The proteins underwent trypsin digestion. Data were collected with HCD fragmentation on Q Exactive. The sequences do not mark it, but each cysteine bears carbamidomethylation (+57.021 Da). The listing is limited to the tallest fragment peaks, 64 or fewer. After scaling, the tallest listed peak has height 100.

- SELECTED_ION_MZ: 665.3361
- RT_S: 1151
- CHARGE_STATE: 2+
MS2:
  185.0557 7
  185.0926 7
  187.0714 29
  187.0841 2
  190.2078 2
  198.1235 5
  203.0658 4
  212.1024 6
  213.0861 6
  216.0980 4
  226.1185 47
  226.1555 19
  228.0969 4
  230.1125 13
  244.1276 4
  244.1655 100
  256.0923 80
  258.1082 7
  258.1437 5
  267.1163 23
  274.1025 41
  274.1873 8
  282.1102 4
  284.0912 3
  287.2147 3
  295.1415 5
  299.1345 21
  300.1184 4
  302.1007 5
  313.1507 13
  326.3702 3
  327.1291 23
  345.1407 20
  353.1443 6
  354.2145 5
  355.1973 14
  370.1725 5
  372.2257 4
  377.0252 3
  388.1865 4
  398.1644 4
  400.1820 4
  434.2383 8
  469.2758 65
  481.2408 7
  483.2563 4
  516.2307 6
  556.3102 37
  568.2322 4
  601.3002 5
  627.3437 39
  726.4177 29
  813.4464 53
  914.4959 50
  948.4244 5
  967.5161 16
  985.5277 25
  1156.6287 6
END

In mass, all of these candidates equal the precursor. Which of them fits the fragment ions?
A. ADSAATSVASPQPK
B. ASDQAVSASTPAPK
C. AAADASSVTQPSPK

A, namely ADSAATSVASPQPK.

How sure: confident
What each peak is: internal DS-H2O (185.0557); internal SP (185.0926); b2 (187.0714); internal PQ-CO (198.1235); internal DS (203.0658); internal SAA-H2O (212.1024); internal PQ (226.1185); y2-H2O (226.1555); internal SAA (230.1125); internal AAT (244.1276); y2 (244.1655); b3-H2O (256.0923); internal SVA (258.1437); b3 (274.1025); internal SPQ-H2O (295.1415); internal SPQ (313.1507); b4-H2O (327.1291); b4 (345.1407); y3-H2O (354.2145); y3-NH3 (355.1973); y3 (372.2257); b5-H2O (398.1644); y4 (469.2758); y5 (556.3102); y6 (627.3437); y7 (726.4177); y8 (813.4464); y9 (914.4959); y10-H2O (967.5161); y10 (985.5277)